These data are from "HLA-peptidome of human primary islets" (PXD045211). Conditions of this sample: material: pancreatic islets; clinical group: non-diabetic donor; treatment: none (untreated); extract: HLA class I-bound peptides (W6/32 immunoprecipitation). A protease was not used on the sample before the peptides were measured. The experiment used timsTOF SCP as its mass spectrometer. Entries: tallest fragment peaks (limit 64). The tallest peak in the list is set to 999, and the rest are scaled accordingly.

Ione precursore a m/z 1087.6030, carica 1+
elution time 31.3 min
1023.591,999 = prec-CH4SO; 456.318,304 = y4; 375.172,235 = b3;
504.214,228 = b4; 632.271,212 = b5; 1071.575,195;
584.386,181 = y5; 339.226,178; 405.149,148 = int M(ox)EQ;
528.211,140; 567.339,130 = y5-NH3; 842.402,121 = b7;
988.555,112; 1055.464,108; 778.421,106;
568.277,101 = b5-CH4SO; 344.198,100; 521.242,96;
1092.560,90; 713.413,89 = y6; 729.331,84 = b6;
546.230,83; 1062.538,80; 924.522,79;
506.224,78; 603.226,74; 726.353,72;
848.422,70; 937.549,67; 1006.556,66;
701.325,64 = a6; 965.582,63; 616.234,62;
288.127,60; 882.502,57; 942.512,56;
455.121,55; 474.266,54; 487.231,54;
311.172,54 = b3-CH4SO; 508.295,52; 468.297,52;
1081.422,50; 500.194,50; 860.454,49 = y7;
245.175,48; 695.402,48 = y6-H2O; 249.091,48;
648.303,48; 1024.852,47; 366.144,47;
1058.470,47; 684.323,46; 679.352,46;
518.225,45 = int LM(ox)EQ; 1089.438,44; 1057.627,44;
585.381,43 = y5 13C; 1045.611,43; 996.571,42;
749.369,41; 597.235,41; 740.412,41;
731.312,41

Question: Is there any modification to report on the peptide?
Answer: Yes (oxidation on M3).

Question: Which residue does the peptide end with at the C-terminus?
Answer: It is valine (V).

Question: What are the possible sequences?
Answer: NLM(ox)EQPIKV, near certain, 99%

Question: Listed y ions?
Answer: y4, y5, y6 and y7.

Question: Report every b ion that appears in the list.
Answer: b3, b4, b5, b6 and b7.

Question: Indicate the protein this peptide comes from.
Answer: Junction plakoglobin (JUP, P14923), residues 5 to 13.

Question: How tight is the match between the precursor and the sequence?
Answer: Calc. m/z 1087.5816, error +19.7 ppm.